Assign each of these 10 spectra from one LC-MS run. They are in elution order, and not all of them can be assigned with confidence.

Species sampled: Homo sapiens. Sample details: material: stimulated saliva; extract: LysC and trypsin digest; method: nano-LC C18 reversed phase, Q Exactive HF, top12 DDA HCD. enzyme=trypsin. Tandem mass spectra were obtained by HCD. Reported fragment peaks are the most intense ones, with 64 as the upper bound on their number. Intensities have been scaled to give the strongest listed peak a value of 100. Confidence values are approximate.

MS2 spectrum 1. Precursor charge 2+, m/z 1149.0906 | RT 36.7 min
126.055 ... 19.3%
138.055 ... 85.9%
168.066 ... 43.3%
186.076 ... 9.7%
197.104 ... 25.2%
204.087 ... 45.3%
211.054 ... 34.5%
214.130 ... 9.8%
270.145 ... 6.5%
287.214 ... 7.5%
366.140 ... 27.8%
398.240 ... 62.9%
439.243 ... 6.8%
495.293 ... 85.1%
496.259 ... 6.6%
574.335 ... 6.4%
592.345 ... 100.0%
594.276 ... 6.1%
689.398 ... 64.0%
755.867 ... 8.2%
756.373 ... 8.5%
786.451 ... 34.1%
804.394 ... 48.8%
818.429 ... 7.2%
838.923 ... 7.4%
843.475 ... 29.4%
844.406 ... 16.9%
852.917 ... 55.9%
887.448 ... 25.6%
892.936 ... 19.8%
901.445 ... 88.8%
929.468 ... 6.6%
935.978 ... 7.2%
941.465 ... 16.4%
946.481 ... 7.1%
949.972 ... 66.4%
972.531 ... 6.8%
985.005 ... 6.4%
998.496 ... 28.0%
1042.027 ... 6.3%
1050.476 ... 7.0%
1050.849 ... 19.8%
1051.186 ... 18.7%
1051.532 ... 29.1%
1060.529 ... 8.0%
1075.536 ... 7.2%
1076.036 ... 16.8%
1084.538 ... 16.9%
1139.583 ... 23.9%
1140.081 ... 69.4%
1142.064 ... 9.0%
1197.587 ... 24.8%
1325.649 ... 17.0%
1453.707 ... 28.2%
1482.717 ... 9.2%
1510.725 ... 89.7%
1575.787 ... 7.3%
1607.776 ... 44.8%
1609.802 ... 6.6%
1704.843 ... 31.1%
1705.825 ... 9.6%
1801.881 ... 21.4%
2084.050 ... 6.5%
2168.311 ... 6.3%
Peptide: GRPQGPPQQGGHQQGPPPPPPGK at M+1
Estimated probability: 90%
Other possibilities: none found
Monoisotopic mass: 2295.1621 Da
Explained intensity: 71%
Cleavages seen: 16 of 22
Peak labels: 197.104 (b2-NH3), 214.130 (b2), 398.240 (y4), 439.243 (b4), 495.293 (y5), 496.259 (b5), 592.345 (y6), 689.398 (y7), 755.867 (b15 2+), 756.373 (b15 2+ isotope), 786.451 (y8), 804.394 (b16 2+), 818.429 (b8), 843.475 (y9), 844.406 (b17-NH3 2+), 852.917 (b17 2+), 892.936 (b18-NH3 2+), 901.445 (b18 2+), 929.468 (y19 2+), 941.465 (b19-NH3 2+), 946.481 (b9), 949.972 (b19 2+), 998.496 (b20 2+), 1042.027 (y21 2+), 1060.529 (b11), 1075.536 (b22 2+), 1076.036 (b22 2+ isotope), 1139.583 (precursor-H2O 2+), 1140.081 (precursor-NH3 2+), 1197.587 (b12), 1325.649 (b13), 1453.707 (b14), 1510.725 (b15), 1607.776 (b16), 1704.843 (b17), 1801.881 (b18)

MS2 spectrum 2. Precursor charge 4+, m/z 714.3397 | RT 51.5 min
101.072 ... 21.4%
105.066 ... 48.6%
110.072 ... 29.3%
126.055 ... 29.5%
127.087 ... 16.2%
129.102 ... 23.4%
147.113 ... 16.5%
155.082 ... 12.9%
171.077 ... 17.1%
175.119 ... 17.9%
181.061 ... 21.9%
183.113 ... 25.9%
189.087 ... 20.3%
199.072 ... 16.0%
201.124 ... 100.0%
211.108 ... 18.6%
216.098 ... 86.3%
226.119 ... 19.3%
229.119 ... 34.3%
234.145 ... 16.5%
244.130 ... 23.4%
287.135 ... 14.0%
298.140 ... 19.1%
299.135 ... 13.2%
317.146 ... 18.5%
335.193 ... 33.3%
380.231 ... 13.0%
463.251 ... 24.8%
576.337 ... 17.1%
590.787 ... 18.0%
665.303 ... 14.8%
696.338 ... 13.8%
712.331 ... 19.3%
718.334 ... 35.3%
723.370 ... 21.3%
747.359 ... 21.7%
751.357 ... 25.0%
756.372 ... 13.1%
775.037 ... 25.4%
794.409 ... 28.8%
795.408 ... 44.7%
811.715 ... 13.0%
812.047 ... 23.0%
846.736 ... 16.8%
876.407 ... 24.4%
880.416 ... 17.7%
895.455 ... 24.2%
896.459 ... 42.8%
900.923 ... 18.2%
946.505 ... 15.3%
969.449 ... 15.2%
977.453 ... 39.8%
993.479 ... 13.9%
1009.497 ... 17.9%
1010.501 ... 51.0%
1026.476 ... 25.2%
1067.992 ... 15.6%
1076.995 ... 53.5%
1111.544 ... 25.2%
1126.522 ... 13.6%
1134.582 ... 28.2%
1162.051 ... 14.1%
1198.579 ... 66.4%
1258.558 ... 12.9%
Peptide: SQTSQAVTGGHTQIQ[Deamidated]AGSHTETVEQDR
Estimated probability: 50%
Other possibilities: SQTSQAVTGGHTQ[Deamidated]IQAGSHTETVEQDR [45%]
Localization is not certain.
Peak labels, taking the likeliest candidate: 101.072 (Q immonium), 110.072 (H immonium), 175.119 (y1), 199.072 (b2-NH3), 216.098 (b2), 287.135 (internal SQA), 299.135 (b3-H2O), 317.146 (b3), 665.303 (y12 2+), 718.334 (y20 3+), 747.359 (y6), 751.357 (y21 3+), 775.037 (y22 3+), 846.736 (y24 3+), 876.407 (y7), 880.416 (y25 3+), 900.923 (y16 2+), 969.449 (y17 2+), 977.453 (y8), 1026.476 (y19 2+), 1067.992 (y20-H2O 2+), 1076.995 (y20 2+), 1126.522 (y21 2+), 1162.051 (y22 2+), 1258.558 (y11)

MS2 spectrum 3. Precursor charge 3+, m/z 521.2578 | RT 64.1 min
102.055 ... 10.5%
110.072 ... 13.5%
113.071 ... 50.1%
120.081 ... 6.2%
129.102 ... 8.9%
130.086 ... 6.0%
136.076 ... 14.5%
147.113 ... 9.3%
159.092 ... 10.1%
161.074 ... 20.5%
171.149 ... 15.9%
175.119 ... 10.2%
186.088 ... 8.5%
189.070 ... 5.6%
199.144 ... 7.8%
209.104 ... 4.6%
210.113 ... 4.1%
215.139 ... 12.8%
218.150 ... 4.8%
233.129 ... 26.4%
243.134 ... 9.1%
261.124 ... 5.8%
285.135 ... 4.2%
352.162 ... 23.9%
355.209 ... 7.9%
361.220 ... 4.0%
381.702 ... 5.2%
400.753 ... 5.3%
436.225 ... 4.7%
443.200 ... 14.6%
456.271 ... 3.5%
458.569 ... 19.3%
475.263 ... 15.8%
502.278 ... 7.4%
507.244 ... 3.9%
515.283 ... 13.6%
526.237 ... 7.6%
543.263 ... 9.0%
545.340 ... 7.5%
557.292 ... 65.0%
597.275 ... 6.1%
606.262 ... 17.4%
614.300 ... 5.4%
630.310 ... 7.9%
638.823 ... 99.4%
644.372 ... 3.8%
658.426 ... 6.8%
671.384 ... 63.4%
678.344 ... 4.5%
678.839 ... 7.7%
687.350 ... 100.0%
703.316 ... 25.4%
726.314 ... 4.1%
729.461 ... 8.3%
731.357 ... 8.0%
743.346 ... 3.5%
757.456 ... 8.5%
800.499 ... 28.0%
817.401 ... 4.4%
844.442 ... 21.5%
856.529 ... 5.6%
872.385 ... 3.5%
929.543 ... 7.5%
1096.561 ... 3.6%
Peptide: GMPYGGRGDPVNVSR
Estimated probability: 99%
Other possibilities: none found
Monoisotopic mass: 1560.7467 Da
Explained intensity: 50%
Cleavages seen: 7 of 14
Peak labels: 136.076 (Y immonium), 161.074 (a2), 175.119 (y1), 189.070 (b2), 233.129 (internal PY-CO), 261.124 (internal PY), 361.220 (y3), 458.569 (y13 3+), 475.263 (y4), 557.292 (y11 2+), 630.310 (y12-NH3 2+), 638.823 (y12 2+), 671.384 (y6), 678.344 (y13-H2O 2+), 678.839 (y13-NH3 2+), 687.350 (y13 2+)

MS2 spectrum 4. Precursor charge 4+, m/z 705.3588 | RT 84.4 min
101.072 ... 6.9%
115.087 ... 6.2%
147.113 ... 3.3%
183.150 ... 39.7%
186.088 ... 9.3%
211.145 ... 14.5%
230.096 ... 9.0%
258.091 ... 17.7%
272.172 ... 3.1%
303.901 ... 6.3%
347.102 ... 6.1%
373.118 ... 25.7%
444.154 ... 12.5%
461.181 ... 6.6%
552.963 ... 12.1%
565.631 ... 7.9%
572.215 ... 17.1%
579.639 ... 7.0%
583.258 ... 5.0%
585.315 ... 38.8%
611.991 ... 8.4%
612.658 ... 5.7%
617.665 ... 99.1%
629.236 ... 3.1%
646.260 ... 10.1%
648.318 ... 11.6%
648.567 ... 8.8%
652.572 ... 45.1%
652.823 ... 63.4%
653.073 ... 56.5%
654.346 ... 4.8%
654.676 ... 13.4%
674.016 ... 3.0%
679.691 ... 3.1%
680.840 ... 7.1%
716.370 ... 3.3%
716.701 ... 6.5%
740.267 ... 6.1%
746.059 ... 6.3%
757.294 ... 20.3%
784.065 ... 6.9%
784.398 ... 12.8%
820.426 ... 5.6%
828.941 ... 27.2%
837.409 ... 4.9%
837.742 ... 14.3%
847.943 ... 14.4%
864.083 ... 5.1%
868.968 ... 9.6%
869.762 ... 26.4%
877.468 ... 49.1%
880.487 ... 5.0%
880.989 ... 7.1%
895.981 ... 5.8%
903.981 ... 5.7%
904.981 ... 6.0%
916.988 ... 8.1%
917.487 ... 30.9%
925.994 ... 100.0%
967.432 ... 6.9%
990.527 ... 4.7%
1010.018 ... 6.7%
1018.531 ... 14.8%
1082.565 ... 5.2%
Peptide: PLPC[Carbamidomethyl]DAQGQPPPC[Carbamidomethyl]NRPGFVTVTRPR at M+1
Estimated probability: 90%
Other possibilities: none found
Monoisotopic mass: 2816.3963 Da
Explained intensity: 79%
Cleavages seen: 11 of 24
Peak labels: 101.072 (Q immonium), 183.150 (a2), 186.088 (internal QG), 211.145 (b2), 230.096 (internal PC[Carbamidomethyl]-CO), 258.091 (internal PC[Carbamidomethyl]), 272.172 (y2), 347.102 (internal C[Carbamidomethyl]DA), 373.118 (internal PC[Carbamidomethyl]D), 444.154 (internal PC[Carbamidomethyl]DA), 552.963 (y14 3+), 572.215 (internal PC[Carbamidomethyl]DAQ), 583.258 (b5), 585.315 (y15 3+), 617.665 (y16 3+), 629.236 (internal PC[Carbamidomethyl]DAQG), 652.572 (y23 4+), 652.823 (y23 4+ isotope), 653.073 (y23 4+ 2nd isotope), 680.840 (y24 4+), 784.065 (y21 3+), 784.398 (y21 3+ isotope), 820.426 (y14-NH3 2+), 828.941 (y14 2+), 837.409 (y22 3+), 837.742 (y22 3+ isotope), 869.762 (y23 3+), 877.468 (y15 2+), 916.988 (y16-H2O 2+), 917.487 (y16-NH3 2+), 925.994 (y16 2+), 967.432 (b9), 1010.018 (y18-NH3 2+), 1018.531 (y18 2+), 1082.565 (y19 2+)

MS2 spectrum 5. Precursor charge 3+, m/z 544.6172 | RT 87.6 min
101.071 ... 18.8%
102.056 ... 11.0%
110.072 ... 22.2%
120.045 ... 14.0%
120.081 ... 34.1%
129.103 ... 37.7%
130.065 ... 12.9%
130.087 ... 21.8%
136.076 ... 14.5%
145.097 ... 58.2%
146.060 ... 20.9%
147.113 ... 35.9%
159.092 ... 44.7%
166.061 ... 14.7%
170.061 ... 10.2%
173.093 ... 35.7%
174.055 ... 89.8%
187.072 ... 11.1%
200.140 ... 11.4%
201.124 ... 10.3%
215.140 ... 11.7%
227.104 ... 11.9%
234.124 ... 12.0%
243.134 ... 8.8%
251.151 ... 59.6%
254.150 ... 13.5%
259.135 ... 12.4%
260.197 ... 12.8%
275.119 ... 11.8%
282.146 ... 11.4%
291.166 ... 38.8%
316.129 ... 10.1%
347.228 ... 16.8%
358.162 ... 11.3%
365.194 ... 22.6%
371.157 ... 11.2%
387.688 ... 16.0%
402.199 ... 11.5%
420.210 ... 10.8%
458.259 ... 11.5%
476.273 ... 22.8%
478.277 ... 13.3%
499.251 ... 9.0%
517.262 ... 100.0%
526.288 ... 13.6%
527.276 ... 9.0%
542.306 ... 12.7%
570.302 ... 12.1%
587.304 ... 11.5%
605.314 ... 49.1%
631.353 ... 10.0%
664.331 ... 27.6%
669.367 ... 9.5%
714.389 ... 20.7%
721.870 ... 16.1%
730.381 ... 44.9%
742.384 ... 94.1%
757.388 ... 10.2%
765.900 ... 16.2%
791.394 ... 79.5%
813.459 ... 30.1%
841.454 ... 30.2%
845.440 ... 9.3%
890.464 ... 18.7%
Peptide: TAIRN[Deamidated]GQVWEESLK
Estimated probability: 90%
Other possibilities: TAIRNGQ[Deamidated]VWEESLK [10%]
Localization is not certain.
Monoisotopic mass: 1630.8315 Da
Explained intensity: 51%
Cleavages seen: 9 of 13
Peak labels, taking the likeliest candidate: 101.071 (Q immonium), 102.056 (E immonium), 129.103 (y1-H2O), 130.087 (y1-NH3), 145.097 (a2), 147.113 (y1), 159.092 (W immonium), 173.093 (b2), 201.124 (internal SL), 260.197 (y2), 316.129 (internal WE), 347.228 (y3), 387.688 (y6-NH3 2+), 458.259 (y4-H2O), 476.273 (y4), 587.304 (y5-H2O), 605.314 (y5), 714.389 (a7), 721.870 (y12-NH3 2+), 730.381 (y12 2+), 742.384 (b7), 757.388 (y13-NH3 2+), 765.900 (y13 2+), 791.394 (y6), 813.459 (a8), 841.454 (b8), 890.464 (y7)

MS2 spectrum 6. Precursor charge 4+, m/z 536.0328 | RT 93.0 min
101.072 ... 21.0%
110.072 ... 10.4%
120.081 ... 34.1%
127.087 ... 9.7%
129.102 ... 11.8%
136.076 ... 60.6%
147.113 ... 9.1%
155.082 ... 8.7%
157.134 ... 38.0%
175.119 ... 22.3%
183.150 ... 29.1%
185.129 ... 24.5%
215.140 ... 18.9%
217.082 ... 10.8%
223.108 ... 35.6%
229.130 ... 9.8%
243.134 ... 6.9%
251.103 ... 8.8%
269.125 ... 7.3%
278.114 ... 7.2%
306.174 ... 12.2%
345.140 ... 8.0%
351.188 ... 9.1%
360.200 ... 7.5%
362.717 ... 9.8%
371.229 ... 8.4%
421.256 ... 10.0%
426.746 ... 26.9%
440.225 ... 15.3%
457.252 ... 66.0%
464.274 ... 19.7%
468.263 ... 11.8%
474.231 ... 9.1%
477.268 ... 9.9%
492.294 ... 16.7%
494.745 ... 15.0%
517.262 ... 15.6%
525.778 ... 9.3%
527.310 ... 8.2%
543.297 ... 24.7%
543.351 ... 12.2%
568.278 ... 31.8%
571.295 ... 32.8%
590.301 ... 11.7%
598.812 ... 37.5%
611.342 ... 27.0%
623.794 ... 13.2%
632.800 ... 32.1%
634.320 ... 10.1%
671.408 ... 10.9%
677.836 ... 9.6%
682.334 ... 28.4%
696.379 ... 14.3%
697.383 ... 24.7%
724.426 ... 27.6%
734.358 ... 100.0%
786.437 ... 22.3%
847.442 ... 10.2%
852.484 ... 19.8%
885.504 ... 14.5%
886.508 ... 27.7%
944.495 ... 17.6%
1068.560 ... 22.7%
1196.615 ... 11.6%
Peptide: RGHLFLQTDQPIYNPGQR at M+1
Estimated probability: 90%
Other possibilities: none found
Monoisotopic mass: 2139.0974 Da
Explained intensity: 57%
Cleavages seen: 14 of 17
Peak labels: 101.072 (Q immonium), 110.072 (H immonium), 120.081 (F immonium), 127.087 (internal PG-CO), 136.076 (Y immonium), 155.082 (internal PG), 175.119 (y1), 217.082 (internal TD), 229.130 (y4 2+), 269.125 (internal NPG), 278.114 (internal YN), 306.174 (b5 2+), 345.140 (internal QTD), 351.188 (b3), 360.200 (y3), 362.717 (b6 2+), 426.746 (b7 2+), 440.225 (y4-NH3), 457.252 (y4), 464.274 (b4), 468.263 (b8-H2O 2+), 477.268 (b8 2+), 525.778 (b9-H2O 2+), 571.295 (y5), 590.301 (b10-NH3 2+), 598.812 (b10 2+), 611.342 (b5), 724.426 (b6), 734.358 (y6), 847.442 (y7), 852.484 (b7), 944.495 (y8), 1068.560 (b9), 1196.615 (b10)

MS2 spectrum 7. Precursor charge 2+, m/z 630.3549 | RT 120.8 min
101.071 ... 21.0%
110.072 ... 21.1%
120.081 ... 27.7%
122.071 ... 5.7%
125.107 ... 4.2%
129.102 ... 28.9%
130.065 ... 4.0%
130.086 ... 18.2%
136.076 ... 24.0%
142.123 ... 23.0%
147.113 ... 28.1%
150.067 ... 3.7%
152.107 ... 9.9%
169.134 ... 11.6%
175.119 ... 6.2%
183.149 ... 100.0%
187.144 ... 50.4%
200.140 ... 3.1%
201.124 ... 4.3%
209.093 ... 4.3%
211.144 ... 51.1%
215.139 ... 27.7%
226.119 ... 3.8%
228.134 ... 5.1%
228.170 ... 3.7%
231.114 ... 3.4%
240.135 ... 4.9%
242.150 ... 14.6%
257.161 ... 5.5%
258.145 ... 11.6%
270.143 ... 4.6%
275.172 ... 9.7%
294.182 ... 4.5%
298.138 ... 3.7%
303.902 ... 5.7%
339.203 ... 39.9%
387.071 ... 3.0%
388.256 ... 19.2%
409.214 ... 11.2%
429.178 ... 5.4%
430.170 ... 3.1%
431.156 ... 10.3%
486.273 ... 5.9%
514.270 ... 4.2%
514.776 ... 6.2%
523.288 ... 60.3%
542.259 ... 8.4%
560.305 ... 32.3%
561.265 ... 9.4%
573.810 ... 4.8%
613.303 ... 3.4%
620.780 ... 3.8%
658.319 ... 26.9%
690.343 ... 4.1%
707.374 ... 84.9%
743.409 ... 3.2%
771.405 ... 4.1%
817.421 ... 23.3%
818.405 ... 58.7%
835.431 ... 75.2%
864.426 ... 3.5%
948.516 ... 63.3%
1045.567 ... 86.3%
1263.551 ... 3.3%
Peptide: LTPLQFGN[Deamidated]LQK
Estimated probability: 99%
Other possibilities: none found
Monoisotopic mass: 1258.6921 Da
Explained intensity: 79%
Cleavages seen: 9 of 10
Peak labels: 101.071 (Q immonium), 120.081 (F immonium), 129.102 (y1-H2O), 130.086 (y1-NH3), 147.113 (y1), 183.149 (internal PL-CO), 187.144 (a2), 211.144 (internal PL), 215.139 (b2), 242.150 (internal LQ), 257.161 (y2-H2O), 258.145 (y2-NH3), 275.172 (y2), 294.182 (b3-H2O), 339.203 (internal PLQ), 388.256 (y3), 486.273 (internal PLQF), 514.776 (y9-NH3 2+), 523.288 (y9 2+), 560.305 (y5), 573.810 (y10 2+), 658.319 (internal PLQFGN[Deamidated]), 690.343 (y6-NH3), 707.374 (y6), 818.405 (y7-NH3), 835.431 (y7), 948.516 (y8), 1045.567 (y9)

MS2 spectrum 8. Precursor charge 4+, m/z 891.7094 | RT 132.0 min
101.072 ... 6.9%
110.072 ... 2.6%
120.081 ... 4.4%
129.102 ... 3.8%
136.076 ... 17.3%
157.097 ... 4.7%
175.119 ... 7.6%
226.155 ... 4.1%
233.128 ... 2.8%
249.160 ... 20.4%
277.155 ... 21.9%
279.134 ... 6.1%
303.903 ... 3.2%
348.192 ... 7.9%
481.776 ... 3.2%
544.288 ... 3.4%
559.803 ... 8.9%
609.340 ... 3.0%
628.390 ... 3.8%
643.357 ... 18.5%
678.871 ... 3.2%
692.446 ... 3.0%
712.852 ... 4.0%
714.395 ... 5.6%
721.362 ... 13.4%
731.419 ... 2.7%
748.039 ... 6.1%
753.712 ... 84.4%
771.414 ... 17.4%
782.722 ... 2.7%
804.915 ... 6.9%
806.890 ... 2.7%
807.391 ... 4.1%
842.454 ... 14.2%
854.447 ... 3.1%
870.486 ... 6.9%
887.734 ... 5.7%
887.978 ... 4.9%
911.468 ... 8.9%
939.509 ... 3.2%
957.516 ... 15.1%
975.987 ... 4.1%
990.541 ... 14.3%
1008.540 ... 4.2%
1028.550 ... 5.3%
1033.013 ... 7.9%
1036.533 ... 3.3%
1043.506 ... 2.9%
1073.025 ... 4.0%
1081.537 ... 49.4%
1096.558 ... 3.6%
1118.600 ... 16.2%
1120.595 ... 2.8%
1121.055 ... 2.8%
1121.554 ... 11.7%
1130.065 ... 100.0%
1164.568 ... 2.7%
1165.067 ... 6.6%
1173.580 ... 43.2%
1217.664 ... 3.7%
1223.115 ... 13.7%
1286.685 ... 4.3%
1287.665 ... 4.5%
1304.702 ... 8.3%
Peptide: YLAPKGFGGVQVSPPNENVAIHNPFRPWWER at M+1
Estimated probability: 90%
Other possibilities: none found
Monoisotopic mass: 3561.8058 Da
Explained intensity: 71%
Cleavages seen: 14 of 30
Peak labels: 101.072 (Q immonium), 110.072 (H immonium), 120.081 (F immonium), 129.102 (internal GV-CO), 136.076 (Y immonium), 157.097 (internal GV), 175.119 (y1), 226.155 (internal PK), 249.160 (a2), 277.155 (b2), 348.192 (b3), 544.288 (internal PKGFGG), 559.803 (b11 2+), 609.340 (b12 2+), 712.852 (y10 2+), 721.362 (y17 3+), 753.712 (y18 3+), 782.722 (y19 3+), 804.915 (y12 2+), 854.447 (y13 2+), 911.468 (y14 2+), 975.987 (y15 2+), 990.541 (b10), 1033.013 (y16 2+), 1073.025 (y17-NH3 2+), 1081.537 (y17 2+), 1118.600 (b11), 1121.055 (y18-H2O 2+), 1121.554 (y18-NH3 2+), 1130.065 (y18 2+), 1164.568 (y19-H2O 2+), 1165.067 (y19-NH3 2+), 1217.664 (b12), 1223.115 (y20 2+), 1286.685 (b13-H2O), 1287.665 (b13-NH3), 1304.702 (b13)

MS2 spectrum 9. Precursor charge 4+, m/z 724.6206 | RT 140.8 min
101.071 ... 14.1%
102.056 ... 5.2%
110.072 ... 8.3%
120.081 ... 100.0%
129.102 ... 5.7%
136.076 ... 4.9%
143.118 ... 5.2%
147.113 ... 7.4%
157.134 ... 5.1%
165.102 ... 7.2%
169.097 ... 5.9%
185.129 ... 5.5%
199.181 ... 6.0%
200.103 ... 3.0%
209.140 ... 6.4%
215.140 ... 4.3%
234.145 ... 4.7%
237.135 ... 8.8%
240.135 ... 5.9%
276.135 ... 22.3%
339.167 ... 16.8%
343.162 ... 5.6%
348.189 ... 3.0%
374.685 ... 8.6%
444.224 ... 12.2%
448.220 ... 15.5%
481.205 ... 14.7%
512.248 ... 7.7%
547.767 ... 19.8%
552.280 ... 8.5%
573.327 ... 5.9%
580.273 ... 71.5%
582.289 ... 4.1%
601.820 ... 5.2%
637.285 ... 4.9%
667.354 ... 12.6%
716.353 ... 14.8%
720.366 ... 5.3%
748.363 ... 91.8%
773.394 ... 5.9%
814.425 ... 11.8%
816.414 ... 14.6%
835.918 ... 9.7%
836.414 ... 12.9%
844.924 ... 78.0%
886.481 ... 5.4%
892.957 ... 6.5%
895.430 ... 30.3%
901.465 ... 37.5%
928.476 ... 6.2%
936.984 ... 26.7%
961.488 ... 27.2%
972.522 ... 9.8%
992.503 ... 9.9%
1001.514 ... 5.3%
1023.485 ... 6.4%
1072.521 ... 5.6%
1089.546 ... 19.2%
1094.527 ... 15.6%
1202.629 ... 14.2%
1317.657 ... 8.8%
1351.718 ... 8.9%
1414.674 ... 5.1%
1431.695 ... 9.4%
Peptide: HVEDVPAFQALGSLNDLQFFRYNSK
Estimated probability: 99%
Other possibilities: none found
Monoisotopic mass: 2894.4351 Da
Explained intensity: 92%
Cleavages seen: 20 of 24
Peak labels: 101.071 (Q immonium), 102.056 (E immonium), 110.072 (H immonium), 120.081 (F immonium), 129.102 (y1-H2O), 136.076 (Y immonium), 147.113 (y1), 157.134 (internal AL-CO), 169.097 (internal PA), 185.129 (internal AL), 200.103 (internal QA), 209.140 (a2), 234.145 (y2), 237.135 (b2), 276.135 (internal FQ), 339.167 (b6 2+), 343.162 (internal LND), 348.189 (y3), 374.685 (b7 2+), 444.224 (internal PAFQ), 448.220 (b8 2+), 481.205 (b4), 512.248 (b9 2+), 547.767 (b10 2+), 552.280 (a5), 580.273 (b5), 601.820 (y9 2+), 667.354 (y5), 716.353 (y11 2+), 720.366 (precursor-NH3 4+), 748.363 (b7), 814.425 (y6), 816.414 (y13 2+), 835.918 (y14-H2O 2+), 836.414 (y14-NH3 2+), 844.924 (y14 2+), 892.957 (y15-NH3 2+), 895.430 (b8), 901.465 (y15 2+), 928.476 (y16-NH3 2+), 936.984 (y16 2+), 961.488 (y7), 992.503 (y17-NH3 2+), 1023.485 (b9), 1072.521 (y8-NH3), 1089.546 (y8), 1094.527 (b10), 1202.629 (y9), 1317.657 (y10), 1414.674 (y11-NH3), 1431.695 (y11)

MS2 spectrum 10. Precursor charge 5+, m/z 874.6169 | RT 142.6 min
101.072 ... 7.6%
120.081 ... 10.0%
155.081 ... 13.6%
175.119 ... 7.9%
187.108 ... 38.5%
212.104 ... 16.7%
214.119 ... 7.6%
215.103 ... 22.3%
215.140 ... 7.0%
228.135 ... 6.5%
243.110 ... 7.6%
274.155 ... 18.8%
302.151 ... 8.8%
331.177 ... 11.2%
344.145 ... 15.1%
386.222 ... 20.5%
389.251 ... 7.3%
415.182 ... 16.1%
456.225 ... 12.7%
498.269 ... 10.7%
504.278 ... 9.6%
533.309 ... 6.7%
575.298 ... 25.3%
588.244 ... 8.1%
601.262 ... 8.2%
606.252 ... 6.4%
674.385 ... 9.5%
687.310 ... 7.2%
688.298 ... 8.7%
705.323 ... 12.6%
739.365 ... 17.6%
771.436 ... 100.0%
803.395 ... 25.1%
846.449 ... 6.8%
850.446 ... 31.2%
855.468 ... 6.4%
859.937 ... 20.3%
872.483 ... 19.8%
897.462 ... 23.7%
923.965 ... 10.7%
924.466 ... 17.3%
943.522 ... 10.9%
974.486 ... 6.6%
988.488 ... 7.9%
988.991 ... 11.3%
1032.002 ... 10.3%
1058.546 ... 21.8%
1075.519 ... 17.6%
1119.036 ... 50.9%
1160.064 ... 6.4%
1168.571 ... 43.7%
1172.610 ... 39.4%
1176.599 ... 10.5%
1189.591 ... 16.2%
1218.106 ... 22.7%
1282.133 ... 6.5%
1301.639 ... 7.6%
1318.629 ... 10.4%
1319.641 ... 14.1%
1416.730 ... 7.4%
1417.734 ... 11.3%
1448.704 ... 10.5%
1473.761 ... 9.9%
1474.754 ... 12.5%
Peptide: DVEAWFNTQTEELNQQVVSSSEQLQC[Carbamidomethyl]C[Carbamidomethyl]QTEIIELRR at M+1
Estimated probability: 60%
Other possibilities: DVEAWFN[Deamidated]TQTEELNQQVVSSSEQLQC[Carbamidomethyl]C[Carbamidomethyl]QTEIIELRR [10%]; DVEAWFNTQTEELN[Deamidated]QQVVSSSEQLQC[Carbamidomethyl]C[Carbamidomethyl]QTEIIELRR [5%]; DVEAWFNTQ[Deamidated]TEELNQQVVSSSEQLQC[Carbamidomethyl]C[Carbamidomethyl]QTEIIELRR [5%]
Peak labels, taking the likeliest candidate: 101.072 (Q immonium), 120.081 (F immonium), 175.119 (y1), 187.108 (a2), 215.103 (b2), 344.145 (b3), 415.182 (b4), 601.262 (b5), 739.365 (y11 2+), 803.395 (y12 2+), 859.937 (y13 2+), 923.965 (y14 2+), 924.466 (y14 2+ isotope), 988.488 (y15 2+), 988.991 (y15 2+ isotope), 1032.002 (y16 2+), 1075.519 (y17 2+), 1119.036 (y18 2+), 1160.064 (y19-NH3 2+), 1168.571 (y19 2+), 1218.106 (y20 2+), 1282.133 (y21 2+), 1318.629 (y32 3+)